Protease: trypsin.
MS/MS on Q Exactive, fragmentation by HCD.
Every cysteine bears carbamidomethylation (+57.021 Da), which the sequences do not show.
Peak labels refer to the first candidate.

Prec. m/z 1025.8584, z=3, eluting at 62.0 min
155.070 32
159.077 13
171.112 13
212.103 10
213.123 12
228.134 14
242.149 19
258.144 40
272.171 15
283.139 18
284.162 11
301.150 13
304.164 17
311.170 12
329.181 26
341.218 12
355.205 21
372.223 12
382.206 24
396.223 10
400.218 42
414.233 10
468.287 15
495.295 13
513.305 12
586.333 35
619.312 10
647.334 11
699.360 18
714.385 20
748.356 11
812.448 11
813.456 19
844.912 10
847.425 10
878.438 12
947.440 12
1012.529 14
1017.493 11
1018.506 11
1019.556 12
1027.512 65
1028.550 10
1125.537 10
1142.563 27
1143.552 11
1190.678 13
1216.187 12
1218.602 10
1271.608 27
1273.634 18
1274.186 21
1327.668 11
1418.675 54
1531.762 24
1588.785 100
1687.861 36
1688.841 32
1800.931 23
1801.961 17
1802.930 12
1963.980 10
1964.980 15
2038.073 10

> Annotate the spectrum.
355.21 y3 +HAK | 468.29 y4 +I | 699.36 y6 +CA | 812.45 y7 +L | 1142.56 y10 +DTN | 1271.61 y11 +E | 1418.68 y12 +F | 1531.76 y13 +L | 1588.79 y14 +G | 1687.86 y15 +V | 1800.93 y16 +L | 1963.98 y17 +Y | 159.08 b2 +SA | 258.14 b3 +V | 329.18 b4 +A | 400.22 b5 +A | 513.31 b6 +L | 1125.54 y10-NH3 | 1273.63 y23-NH3(2+) | 311.17 b4-H2O | 382.21 b5-H2O | 495.30 b6-H2O | 372.22 a5 | 171.11 internal AV | 228.13 internal NL | 242.15 internal LQ | 1964.98 y17 13C

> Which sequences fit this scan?
SAVAALQEAAEAYLVGLFEDTNLCAIHAK (prob. 0.99)

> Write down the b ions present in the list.
b2, b3, b4, b5 and b6.

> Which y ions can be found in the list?
y3, y4, y6, y7, y10, y11, y12, y13, y14, y15, y16 and y17.